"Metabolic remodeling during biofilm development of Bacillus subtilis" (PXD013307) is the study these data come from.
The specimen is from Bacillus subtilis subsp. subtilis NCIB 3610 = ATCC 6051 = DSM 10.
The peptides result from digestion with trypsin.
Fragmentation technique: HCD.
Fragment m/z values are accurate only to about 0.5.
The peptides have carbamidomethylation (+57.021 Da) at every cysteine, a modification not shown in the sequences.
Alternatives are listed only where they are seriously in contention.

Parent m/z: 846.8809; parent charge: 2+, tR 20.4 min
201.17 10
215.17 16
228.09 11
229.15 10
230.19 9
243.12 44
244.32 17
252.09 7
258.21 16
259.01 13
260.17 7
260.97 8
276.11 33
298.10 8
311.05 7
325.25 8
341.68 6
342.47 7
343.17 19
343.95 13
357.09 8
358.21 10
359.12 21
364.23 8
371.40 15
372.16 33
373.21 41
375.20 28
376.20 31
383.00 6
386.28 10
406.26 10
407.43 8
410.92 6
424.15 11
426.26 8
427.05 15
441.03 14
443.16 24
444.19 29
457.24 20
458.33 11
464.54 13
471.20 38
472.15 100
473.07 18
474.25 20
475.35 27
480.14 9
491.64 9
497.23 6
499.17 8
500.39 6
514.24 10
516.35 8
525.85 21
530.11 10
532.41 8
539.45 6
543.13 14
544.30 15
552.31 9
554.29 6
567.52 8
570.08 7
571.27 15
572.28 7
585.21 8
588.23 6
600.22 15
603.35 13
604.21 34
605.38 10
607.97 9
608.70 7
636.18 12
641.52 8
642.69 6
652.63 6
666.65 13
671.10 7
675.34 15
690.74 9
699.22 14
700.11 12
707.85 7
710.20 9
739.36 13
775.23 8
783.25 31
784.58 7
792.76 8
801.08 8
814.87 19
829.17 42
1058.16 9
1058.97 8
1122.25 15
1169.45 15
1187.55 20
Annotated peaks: 406.26 is y3 | 543.13 is y4 | 215.17 is b2 | 343.17 is b3 | 571.27 is b5 | 775.23 is b7 | 228.09 is y2-H2O | 325.25 is b3-H2O | 424.15 is b4-H2O | 554.29 is b5-NH3 | 572.28 is b5 M+1
Top candidate: TLQVEGM[+15.9949]SCQHCVK (90%)
Modified residues: oxidation on M7 | Theoretical neutral mass: 1691.7429 Da | Precursor neutral mass: 1691.747 Da | Order not shown by the fragments: T1-L2, V4-E5, G6-M7, S8-Q10, C12-K14